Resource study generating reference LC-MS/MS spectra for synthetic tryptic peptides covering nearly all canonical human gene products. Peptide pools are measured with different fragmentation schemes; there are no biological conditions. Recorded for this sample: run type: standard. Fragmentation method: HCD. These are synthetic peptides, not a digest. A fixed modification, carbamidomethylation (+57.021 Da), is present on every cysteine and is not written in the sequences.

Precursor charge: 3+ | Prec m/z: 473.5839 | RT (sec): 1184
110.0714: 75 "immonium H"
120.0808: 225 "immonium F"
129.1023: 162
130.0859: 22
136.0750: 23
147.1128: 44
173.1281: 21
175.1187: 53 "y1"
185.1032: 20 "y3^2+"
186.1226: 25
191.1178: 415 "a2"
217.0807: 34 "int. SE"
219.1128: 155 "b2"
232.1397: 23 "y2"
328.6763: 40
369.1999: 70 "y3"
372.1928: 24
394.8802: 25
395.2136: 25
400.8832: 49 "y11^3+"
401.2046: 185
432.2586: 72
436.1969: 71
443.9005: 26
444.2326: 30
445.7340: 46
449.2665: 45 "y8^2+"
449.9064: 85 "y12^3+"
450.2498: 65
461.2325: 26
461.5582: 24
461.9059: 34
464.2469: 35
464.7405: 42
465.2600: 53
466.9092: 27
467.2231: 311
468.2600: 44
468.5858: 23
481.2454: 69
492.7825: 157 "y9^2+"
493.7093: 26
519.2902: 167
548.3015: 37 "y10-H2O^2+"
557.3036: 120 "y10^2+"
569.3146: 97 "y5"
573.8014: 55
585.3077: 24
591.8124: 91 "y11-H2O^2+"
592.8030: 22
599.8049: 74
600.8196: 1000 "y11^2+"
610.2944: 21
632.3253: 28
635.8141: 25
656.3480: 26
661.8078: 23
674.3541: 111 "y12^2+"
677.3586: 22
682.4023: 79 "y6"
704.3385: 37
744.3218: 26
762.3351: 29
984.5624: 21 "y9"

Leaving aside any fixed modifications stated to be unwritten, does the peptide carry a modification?
Modifications to report: none.

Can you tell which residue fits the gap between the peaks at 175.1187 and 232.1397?
Measured gap 57.0210 versus residue mass 57.0215: a match to glycine (G).

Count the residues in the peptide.
Length: 13 residues.

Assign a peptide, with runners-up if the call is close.
#1 AFSESSKLTVHGR: near certain, 99%